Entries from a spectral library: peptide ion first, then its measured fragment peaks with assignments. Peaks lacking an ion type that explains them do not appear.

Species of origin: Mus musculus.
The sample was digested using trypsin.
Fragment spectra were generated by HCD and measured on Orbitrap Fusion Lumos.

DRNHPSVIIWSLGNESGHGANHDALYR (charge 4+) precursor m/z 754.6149
(159.0903 18) [W immonium] (175.1174 11) [y1] (249.1579 18) [int(LY-CO)] (277.1530 7) [int(LY)] (338.1799 6) [y2]
(345.1568 31) [b6-H2O++] (354.1622 28) [b6++] (394.6912 63) [b7-H2O++] (403.6964 66) [b7++] (460.2380 100) [b8++]
(516.7795 40) [b9++] (522.3002 32) [y4] (523.2341 40) [b4] (577.2749 10) [y10++] (609.8184 11) [b10++]
(637.3266 8) [y5] (644.3297 20) [b11-H2O++] (649.3021 15) [y12++] (653.3345 19) [b11++] (704.8161 6) [y13-H2O++]
(770.8425 19) [y14++] (774.3839 9) [y6] (778.3896 10) [a7] (790.3480 11) [y15-H2O++] (799.3538 80) [y15++]
(806.3849 25) [b7] (855.8954 54) [y16++] (888.4268 11) [y7] (890.4064 12) [y17-H2O++] (890.9011 17) [y17-NH3++]
(891.4772 9) [a8] (899.4108 91) [y17++] (919.4686 48) [b8] (959.4689 10) [y8] (983.4465 7) [y18-H2O++]
(983.9409 24) [y18-NH3++] (992.4494 76) [y18++] (1004.5573 12) [a9] (1016.4845 41) [y9] (1032.5526 40) [b9]
(1040.4841 9) [y19-NH3++] (1048.9916 36) [y19++] (1105.5338 10) [y20++] (1153.5422 13) [y10] (1210.5607 10) [y11]
(1297.5945 9) [y12] (1298.6017 9) [y12 M+1]
Match probability: 99%

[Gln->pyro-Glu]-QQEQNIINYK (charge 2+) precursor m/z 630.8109
(129.1014 16) [y1-H2O] (130.0854 9) [y1-NH3] (136.0748 10) [Y immonium] (147.1118 23) [y1] (199.1792 16) [int(II-CO)]
(200.1381 8) [int(NI-CO)] (212.1016 24) [a2] (227.1740 29) [int(II)] (228.1329 18) [int(NI)] (240.0965 89) [b2]
(243.1074 10) [int(QN)] (250.1173 12) [int(NY-CO)] (258.1071 14) [int(QE)] (278.1120 7) [int(NY)] (310.1744 55) [y2]
(341.2165 11) [int(NII)] (351.1275 7) [b3-H2O] (352.1120 13) [b3-NH3] (354.1387 14) [int(EQN-H2O)] (369.1384 29) [b3]
(372.1497 9) [int(EQN)] (386.1652 12) [int(QEQ)] (391.1955 6) [int(INY)] (407.1901 26) [y3-NH3] (424.2167 94) [y3]
(497.1964 13) [b4] (520.2733 9) [y4-NH3] (537.3001 100) [y4] (594.2122 15) [b5-NH3] (611.2380 33) [b5]
(650.3834 40) [y5] (707.2971 10) [b6-NH3] (724.3215 46) [b6] (747.3958 7) [y6-NH3] (764.4249 49) [y6]
(875.4580 16) [y7-NH3] (892.4824 15) [y7] (1004.4991 7) [y8-NH3] (1021.5221 13) [y8]
Match probability: 99%

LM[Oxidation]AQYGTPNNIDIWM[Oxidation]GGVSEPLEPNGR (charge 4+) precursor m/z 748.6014
(159.0903 11) [W immonium] (175.1175 6) [y1] (183.1478 16) [int(PL-CO)] (205.0628 4) [int(M[Oxidation]G)] (211.1425 9) [int(PL)]
(212.1015 6) [int(PN)] (215.1374 8) [int(LE-CO)] (217.0804 4) [int(SE)] (243.1320 5) [int(LE)] (261.1248 9) [b2]
(262.0840 4) [int(M[Oxidation]GG)] (326.1439 8) [int(PNN)] (332.1623 6) [b3] (340.1850 5) [int(EPL)] (347.1361 4) [int(M[Oxidation]AQ)]
(391.7095 31) [y7++] (415.1953 5) [int(DIW)] (426.2070 5) [y4-NH3] (443.2339 57) [y4] (448.1633 5) [int(WM[Oxidation]GG)]
(460.2201 10) [b4] (554.2559 16) [int(PNNID)] (562.2301 5) [int(DIWM[Oxidation])] (572.2765 25) [y5] (597.2940 4) [y12-H2O++]
(623.2842 9) [b5] (667.3392 4) [int(PNNIDI)] (680.3058 4) [b6] (685.3584 14) [y6] (717.3537 5) [b7-CH4SO]
(763.3429 9) [b7-H2O] (781.3519 15) [b7] (782.4125 100) [y7] (911.4493 12) [y8] (998.4852 38) [y9]
(1097.5562 5) [y10] (1106.4896 5) [b10] (1154.5728 5) [y11] (1211.5969 18) [y12] (1358.6350 4) [y13]
(1447.6836 4) [b13]
Match probability: 99%